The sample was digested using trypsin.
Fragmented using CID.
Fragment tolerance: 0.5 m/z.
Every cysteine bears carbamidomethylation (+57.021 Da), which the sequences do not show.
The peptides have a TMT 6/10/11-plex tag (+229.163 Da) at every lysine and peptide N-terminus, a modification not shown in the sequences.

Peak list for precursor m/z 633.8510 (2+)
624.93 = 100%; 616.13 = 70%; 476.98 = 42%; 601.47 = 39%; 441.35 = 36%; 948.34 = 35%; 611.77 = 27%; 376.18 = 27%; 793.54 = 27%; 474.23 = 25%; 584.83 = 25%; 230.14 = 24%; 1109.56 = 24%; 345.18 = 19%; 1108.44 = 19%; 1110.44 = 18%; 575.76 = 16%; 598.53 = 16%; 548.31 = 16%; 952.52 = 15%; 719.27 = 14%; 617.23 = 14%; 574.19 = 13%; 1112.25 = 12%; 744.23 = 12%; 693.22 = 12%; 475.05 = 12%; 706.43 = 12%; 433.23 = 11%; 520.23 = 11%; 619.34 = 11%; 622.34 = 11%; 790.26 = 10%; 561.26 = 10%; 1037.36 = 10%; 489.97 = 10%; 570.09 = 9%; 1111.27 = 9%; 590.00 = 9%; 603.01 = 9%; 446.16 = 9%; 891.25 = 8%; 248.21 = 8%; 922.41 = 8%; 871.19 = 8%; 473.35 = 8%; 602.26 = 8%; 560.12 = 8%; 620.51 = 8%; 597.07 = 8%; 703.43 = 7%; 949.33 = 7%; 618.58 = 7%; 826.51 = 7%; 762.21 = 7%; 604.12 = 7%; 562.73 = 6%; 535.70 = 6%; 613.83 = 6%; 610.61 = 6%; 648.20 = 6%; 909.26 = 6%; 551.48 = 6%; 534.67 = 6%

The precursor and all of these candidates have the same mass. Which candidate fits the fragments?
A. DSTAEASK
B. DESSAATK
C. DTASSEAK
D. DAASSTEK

B, which is DESSAATK.

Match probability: 99%
Peaks accounted for: 345.18 b1+, 376.18 y1+, 446.16 a2+, 474.23 b2+, 548.31 y3+, 561.26 b3+, 619.34 y4+, 624.93 precursor-H2O++, 648.20 b4+, 706.43 y5+, 719.27 b5+, 790.26 b6+, 793.54 y6+, 891.25 b7+, 922.41 y7+